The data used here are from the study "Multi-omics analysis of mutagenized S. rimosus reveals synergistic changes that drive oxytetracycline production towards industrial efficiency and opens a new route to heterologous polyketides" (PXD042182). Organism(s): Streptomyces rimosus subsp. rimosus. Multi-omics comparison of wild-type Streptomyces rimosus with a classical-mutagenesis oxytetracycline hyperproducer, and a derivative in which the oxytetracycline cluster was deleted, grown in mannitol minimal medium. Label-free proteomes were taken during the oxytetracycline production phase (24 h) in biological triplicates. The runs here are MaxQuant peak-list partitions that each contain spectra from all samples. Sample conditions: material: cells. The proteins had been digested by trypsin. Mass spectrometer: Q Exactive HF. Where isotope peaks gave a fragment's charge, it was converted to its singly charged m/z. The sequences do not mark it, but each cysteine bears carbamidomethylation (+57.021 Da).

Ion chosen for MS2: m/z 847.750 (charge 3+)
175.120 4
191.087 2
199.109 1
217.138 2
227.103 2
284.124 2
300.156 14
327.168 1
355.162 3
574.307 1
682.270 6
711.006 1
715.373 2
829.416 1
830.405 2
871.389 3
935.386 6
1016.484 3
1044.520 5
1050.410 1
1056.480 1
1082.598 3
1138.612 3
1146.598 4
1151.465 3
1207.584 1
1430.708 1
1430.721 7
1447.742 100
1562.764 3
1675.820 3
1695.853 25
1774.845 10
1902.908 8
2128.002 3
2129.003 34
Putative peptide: GIELPEGAPDDPPDRETVHGLGNR (90%)
Calculated mass: 2540.2255 Da
Share of listed intensity explained: 70%
Peak labels: y1 175.120, int PE-28 199.109, int PE 227.103, int PEG 284.124, b3 300.156, int PEGA 355.162, y13-18(2+) 715.373, y15-18(2+) 830.405, y19(2+) 1016.484, y10 1138.612, y13-17 1430.708, y13 1447.742, y14 1562.764, y16 1774.845, y18 1902.908, y20 2129.003